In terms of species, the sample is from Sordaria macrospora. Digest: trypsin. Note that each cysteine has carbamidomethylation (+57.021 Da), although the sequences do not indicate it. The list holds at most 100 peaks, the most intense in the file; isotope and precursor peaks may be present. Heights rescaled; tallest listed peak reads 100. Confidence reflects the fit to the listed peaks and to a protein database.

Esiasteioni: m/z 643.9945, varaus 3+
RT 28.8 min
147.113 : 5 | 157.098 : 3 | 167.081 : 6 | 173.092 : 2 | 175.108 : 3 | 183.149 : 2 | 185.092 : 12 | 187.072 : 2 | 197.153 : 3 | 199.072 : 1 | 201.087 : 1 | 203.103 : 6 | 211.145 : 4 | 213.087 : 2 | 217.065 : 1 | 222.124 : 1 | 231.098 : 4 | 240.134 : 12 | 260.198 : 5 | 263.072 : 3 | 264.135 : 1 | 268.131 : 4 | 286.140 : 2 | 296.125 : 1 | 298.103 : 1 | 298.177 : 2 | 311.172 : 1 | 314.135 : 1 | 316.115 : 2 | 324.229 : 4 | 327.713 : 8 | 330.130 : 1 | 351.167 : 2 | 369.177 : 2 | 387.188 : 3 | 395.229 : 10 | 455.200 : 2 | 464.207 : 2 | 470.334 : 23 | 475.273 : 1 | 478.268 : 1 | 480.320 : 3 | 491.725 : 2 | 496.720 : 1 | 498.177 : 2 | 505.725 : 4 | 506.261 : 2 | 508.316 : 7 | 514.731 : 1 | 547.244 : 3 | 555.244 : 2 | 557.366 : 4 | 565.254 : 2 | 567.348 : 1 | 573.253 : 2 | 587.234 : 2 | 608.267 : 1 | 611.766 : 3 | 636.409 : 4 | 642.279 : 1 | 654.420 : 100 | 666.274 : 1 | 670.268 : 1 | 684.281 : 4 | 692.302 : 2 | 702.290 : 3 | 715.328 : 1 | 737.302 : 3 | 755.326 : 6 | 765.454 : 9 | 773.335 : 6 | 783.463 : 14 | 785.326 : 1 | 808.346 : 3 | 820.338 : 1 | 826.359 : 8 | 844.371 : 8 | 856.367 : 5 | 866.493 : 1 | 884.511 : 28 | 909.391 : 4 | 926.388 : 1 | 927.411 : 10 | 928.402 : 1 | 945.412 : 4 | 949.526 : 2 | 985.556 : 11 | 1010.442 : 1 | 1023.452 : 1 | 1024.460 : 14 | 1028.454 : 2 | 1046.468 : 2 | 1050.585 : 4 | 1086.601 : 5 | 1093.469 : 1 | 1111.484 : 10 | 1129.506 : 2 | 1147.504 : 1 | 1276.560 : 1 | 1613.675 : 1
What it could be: {"EKEGEEAATTTEPSPLIK": "almost certain"}
Calculated mass: 1928.9579 Da; Precursor error: +2.0 ppm; Bond coverage: 13 of 17; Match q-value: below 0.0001; Species: Sordaria macrospora; Measured neutral mass: 1928.962 Da
Peak assignments:
147.113  y1
260.198  y2
470.334  y4
557.366  y5
654.420  y6
327.713  y6^2
783.463  y7
884.511  y8
985.556  y9
1086.601  y10
387.188  b3
573.253  b5
702.290  b6
773.335  b7
844.371  b8
945.412  b9
1046.468  b10
1147.504  b11
1276.560  b12
636.409  y6-H2O
765.454  y7-H2O
866.493  y8-H2O
240.134  b2-H2O
369.177  b3-H2O
185.092  b3-H2O^2
555.244  b5-H2O
684.281  b6-H2O
755.326  b7-H2O
826.359  b8-H2O
927.411  b9-H2O
464.207  b9-H2O^2
1028.454  b10-H2O
514.731  b10-H2O^2
1129.506  b11-H2O
565.254  b11-H2O^2
173.092  internal AT
175.108  internal TT-CO
183.149  internal PL-CO
187.072  internal EG
201.087  internal EA
203.103  internal TT
211.145  internal PL
213.087  internal TE-H2O
231.098  internal TE
296.125  internal EPS-H2O
298.103  internal EGE-H2O
298.177  internal SPL
314.135  internal EPS
316.115  internal EGE
324.229  internal PLI
330.130  internal EEA
395.229  internal PSPL
508.316  internal PSPLI